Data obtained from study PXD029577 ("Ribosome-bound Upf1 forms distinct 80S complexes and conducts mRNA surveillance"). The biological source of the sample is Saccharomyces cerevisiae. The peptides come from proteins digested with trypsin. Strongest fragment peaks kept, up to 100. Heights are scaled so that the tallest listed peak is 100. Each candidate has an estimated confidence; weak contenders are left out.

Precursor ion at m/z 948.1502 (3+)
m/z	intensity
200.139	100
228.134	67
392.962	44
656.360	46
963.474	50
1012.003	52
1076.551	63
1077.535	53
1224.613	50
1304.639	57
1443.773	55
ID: NLLDDTLFKDEITTFLTENGSQSIK, probability 60% / something unlisted, probability 40%
Matched peaks: a_2 200.139 | b_2 228.134 | y_9 963.474 | y_10 1076.551 | y_19-17^2 1077.535 | b_11 1304.639